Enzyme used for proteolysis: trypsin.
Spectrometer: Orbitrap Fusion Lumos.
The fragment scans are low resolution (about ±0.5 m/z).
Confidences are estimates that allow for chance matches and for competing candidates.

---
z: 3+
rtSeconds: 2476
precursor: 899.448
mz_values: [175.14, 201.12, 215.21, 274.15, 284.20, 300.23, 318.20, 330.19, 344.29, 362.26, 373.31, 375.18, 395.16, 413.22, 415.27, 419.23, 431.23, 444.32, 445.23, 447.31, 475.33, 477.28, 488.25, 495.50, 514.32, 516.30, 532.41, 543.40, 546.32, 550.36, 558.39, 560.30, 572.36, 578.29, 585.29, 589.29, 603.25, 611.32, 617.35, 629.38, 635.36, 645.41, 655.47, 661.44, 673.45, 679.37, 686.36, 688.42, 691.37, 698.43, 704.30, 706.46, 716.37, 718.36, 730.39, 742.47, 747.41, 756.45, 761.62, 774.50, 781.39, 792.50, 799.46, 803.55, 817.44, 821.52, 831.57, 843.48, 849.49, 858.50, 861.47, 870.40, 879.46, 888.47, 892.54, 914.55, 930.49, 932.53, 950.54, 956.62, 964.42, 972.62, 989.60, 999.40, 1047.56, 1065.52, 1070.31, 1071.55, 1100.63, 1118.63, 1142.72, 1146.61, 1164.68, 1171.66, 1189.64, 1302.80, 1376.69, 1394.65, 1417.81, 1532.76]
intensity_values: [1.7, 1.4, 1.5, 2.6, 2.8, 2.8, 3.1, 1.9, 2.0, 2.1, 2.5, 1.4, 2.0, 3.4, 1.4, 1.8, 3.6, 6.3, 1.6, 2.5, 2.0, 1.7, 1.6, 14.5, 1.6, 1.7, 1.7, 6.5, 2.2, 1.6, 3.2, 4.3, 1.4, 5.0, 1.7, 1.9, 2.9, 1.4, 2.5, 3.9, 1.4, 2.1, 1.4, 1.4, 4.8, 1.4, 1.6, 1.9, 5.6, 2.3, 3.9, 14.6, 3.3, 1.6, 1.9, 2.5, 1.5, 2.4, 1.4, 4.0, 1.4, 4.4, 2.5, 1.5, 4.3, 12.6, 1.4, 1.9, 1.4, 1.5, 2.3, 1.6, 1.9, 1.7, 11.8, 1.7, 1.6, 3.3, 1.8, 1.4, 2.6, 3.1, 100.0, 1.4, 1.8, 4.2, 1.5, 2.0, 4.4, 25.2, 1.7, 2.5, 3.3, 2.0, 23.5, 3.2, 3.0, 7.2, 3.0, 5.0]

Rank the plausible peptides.
TDTLFLTSADVDDLAEPADYVAVVR
How sure: 0.99

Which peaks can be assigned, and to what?
274.15 y2
300.23 b3-H2O
318.20 b3
373.31 y3
413.22 b4-H2O
431.23 b4
444.32 y4
445.23 y4 13C
495.50 y9 2+
543.40 y5
560.30 b5-H2O
578.29 b5
673.45 b6-H2O
691.37 b6
706.46 y6
774.50 b7-H2O
792.50 b7
821.52 y7
861.47 b8-H2O
892.54 y8
932.53 b9-H2O
972.62 y9-NH3
989.60 y9
1065.52 b10
1100.63 y10-H2O
1118.63 y10
1146.61 b11-H2O
1164.68 b11
1189.64 y11
1302.80 y12
1376.69 b13-H2O
1394.65 b13
1417.81 y13
1532.76 y14